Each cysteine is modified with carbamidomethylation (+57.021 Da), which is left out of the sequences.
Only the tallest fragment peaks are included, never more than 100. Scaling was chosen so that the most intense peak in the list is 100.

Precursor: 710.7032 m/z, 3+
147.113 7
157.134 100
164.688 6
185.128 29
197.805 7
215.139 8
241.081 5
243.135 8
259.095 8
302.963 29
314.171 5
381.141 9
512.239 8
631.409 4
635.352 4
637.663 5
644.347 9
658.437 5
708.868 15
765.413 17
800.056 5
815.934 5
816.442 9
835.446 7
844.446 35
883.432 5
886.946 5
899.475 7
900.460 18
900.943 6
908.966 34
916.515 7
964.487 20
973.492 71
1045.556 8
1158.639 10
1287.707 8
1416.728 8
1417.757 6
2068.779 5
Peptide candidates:
#1 AIEEGTLEEIEEEVRQKK (99%)
Modifications: none | Molecular formula: C90H152N24O35 | Bonds covered: 12 of 17 | From protein: SWI/SNF-related matrix-associated actin-dependent regulator of chromatin subfamily A member 4 (SMARCA4, P51532) | Location: 1391-1408 | Precursor neutral mass: 2129.088 Da | Stretches of unproven order: A1-I2, V14-K17
Ion assignments:
m/z 147.113: y1
m/z 157.134: a2
m/z 185.128: b2
m/z 215.139: TL internal
m/z 243.135: IE internal
m/z 314.171: b3
m/z 635.352: y10-H2O²⁺
m/z 644.347: y10²⁺
m/z 658.437: y5
m/z 708.868: y11²⁺
m/z 765.413: y12²⁺
m/z 815.934: y13²⁺
m/z 816.442: y13²⁺ 13C
m/z 835.446: y14-H2O²⁺
m/z 844.446: y14²⁺
m/z 900.460: y15-NH3²⁺
m/z 908.966: y15²⁺
m/z 916.515: y7
m/z 964.487: y16-H2O²⁺
m/z 973.492: y16²⁺
m/z 1045.556: y8
m/z 1158.639: y9
m/z 1416.728: y11

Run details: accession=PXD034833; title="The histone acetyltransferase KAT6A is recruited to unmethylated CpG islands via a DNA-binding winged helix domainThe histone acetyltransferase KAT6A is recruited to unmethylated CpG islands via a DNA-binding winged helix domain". The sample comes from Homo sapiens. Sample conditions: strain: HEK293; material: cells; extract: FLAG immunoprecipitation. Digestion: trypsin. Mass spectrometer Q Exactive HF, fragmentation HCD.